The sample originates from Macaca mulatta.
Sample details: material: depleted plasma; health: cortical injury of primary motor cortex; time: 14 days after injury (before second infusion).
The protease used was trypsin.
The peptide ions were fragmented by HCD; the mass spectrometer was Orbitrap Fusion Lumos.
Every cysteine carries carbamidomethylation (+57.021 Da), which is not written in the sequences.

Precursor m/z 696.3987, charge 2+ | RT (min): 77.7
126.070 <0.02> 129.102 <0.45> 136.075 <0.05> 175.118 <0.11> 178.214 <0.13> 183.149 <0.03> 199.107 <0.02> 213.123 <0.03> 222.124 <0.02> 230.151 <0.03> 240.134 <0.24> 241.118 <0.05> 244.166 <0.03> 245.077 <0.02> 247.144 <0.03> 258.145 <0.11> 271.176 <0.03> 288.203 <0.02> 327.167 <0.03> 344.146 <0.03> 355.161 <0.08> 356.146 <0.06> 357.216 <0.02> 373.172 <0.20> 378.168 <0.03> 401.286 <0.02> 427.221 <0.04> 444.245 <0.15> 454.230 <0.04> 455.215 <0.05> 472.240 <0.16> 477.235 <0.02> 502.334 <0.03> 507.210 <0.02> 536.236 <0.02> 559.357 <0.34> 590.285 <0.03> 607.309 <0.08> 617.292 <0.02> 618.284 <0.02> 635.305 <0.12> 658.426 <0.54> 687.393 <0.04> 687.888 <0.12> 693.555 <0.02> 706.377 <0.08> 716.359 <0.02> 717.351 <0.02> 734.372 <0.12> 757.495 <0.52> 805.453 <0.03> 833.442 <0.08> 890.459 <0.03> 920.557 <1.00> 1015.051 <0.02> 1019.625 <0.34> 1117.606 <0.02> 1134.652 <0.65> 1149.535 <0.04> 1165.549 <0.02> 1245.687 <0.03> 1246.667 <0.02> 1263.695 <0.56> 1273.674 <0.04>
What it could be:
1) KEDVYVVGTILR (99%)
Molecular formula: C63H106N16O19; Precursor error: +0.6 ppm; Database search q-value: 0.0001; Precursor neutral mass: 1390.783 Da; Stretches of unproven order: none
Peaks accounted for: y8 (920.557); y10 (1134.652); y11 (1263.695); y6 (658.426); y7 (757.495); y5 (559.357); y9 (1019.625); b2-H2O (240.134); b3 (373.172); b4 (472.240); a4 (444.245); b6 (734.372); b5 (635.305); parent-NH3²⁺ (687.888); b2 (258.145); y1 (175.118); a5 (607.309); b3-H2O (355.161); a6 (706.377); b7 (833.442); b3-NH3 (356.146); b4-NH3 (455.215); b2-NH3 (241.118); Y immonium (136.075); b4-H2O (454.230); parent-H2O²⁺ (687.393); internal EDV (344.146); y4 (502.334); internal DVY (378.168); y11-H2O (1245.687); y2-NH3 (271.176); a2 (230.151); b8 (890.459); internal EDVY (507.210); internal ED (245.077); b5-H2O (617.292); y11-NH3 (1246.667); y2 (288.203); b6-H2O (716.359); internal VVGT (357.216); y3 (401.286); b6-NH3 (717.351); internal DVYV (477.235)